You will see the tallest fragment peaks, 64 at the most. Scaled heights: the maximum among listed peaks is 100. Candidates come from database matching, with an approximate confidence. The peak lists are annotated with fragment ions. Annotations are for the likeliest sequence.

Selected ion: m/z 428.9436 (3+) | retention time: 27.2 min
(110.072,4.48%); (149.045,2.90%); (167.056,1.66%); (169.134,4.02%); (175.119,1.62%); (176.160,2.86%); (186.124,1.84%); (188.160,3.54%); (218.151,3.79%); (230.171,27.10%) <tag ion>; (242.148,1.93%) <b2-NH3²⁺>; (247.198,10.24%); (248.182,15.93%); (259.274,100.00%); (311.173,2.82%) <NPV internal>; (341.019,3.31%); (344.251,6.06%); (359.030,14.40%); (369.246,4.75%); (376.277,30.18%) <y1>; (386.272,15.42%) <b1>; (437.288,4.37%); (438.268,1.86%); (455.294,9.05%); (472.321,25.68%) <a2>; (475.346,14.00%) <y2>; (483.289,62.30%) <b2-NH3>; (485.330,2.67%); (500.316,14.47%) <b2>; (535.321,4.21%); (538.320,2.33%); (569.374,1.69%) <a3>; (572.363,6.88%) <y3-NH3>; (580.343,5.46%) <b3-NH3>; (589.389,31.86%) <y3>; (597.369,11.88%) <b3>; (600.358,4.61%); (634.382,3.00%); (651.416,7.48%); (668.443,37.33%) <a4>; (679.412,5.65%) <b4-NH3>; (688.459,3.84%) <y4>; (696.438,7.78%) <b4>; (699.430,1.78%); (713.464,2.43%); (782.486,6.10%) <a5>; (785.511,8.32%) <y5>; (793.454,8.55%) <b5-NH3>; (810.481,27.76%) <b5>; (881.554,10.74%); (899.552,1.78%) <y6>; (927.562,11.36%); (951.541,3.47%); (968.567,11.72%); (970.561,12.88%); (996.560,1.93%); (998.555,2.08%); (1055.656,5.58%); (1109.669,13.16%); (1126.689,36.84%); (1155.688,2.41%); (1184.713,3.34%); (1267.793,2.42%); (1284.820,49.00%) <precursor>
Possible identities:
  [+229.1629]-RNPVNVK[+229.1629] 0.99
Elemental formula: C51[13C]8H103N15[15N]2O14; Monoisotopic mass: 1283.8079 Da; Mass error: +0.8 ppm; Explained intensity: 54%; Bond coverage: 6 of 6; Source protein: Succinate dehydrogenase iron-sulfur subunit (sdhB, P08066); Location: 45-51; Organism: Bacillus subtilis; Observed mass: 1283.809 Da

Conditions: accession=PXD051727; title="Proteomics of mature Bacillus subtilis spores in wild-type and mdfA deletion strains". This one is from Bacillus subtilis PY79. Sample conditions: strain: PY79; material: mature spores; extract: high pH reversed-phase peptide fraction; fraction: 7. Digestion: trypsin. Spectrometer: Orbitrap Fusion.